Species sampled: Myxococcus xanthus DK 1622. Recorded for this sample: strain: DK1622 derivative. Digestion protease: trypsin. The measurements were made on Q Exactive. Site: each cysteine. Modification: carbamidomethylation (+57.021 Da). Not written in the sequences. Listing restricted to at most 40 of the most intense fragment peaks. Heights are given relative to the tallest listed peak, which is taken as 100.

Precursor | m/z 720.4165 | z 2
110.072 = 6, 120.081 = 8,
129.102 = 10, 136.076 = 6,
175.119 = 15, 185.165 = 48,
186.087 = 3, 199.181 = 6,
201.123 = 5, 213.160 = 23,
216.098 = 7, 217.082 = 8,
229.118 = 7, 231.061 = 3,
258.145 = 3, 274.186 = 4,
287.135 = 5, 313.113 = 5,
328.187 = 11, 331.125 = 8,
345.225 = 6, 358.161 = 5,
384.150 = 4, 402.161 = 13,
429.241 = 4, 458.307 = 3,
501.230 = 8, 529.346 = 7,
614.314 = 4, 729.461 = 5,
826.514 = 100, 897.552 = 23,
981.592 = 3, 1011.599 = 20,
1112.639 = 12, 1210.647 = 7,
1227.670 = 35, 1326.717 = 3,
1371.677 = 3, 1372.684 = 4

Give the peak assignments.
y1 175.119
a2 185.165
internal NA 186.087
internal SL 201.123
b2 213.160
internal TN 216.098
internal DT 217.082
y2 274.186
internal TNA 287.135
internal DTN-H2O 313.113
b3 328.187
internal DTN 331.125
y3 345.225
internal DTNA 402.161
y4 458.307
y5 529.346
b6 614.314
y7 729.461
y8 826.514
y9 897.552
y10 1011.599
y11 1112.639
y12-NH3 1210.647
y12 1227.670

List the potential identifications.
IVDTNAPSLALAVR
Match probability: 99%

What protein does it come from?
Molybdopterin molybdenumtransferase (BHS09_20735, A0AAE6KTC0), residues 205 to 218; it is shared, with other genes numbering 1.

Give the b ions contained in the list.
b2, b3 and b6.

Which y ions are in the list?
y1, y2, y3, y4, y5, y7, y8, y9, y10, y11 and y12.

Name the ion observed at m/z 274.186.
The ion at m/z 274.186 is y2, corresponding to the last 2 residues (VR), charge 1+.